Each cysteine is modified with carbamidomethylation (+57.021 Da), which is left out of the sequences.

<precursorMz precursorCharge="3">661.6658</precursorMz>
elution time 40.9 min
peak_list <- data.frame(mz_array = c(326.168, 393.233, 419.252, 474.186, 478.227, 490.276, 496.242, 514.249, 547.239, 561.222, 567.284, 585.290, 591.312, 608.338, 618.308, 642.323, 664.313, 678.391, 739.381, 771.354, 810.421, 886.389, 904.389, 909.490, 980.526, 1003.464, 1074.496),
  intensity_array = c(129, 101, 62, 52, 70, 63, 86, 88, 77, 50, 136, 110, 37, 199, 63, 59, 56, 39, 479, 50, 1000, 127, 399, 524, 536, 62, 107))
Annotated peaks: 608.34 -> y5, 739.38 -> y6, 810.42 -> y7, 909.49 -> y8, 980.53 -> y9, 904.39 -> b9, 1003.46 -> b10, 1074.50 -> b11, 591.31 -> y5-NH3, 326.17 -> b3-H2O, 514.25 -> b5-H2O, 585.29 -> b6-H2O, 771.35 -> b8-H2O, 886.39 -> b9-H2O
Shortlist:
- ELTSTAGEDVAVAMNTFVK: 0.90
Chemical formula: C85H139N21O31S
Calculated mass: 1981.9667 Da
Precursor error: +4.5 ppm
Intensity explained: 81%
Order not fixed by the main ion series: E1-D9, N15-K19

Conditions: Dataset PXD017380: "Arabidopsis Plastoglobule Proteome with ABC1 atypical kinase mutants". Species: Arabidopsis thaliana. Conditions of this sample: strain: Col-0; time: 2.5 weeks growth; medium: soil, 16 hour photoperiod. Digest: trypsin. Mass spectrometer: Q Exactive.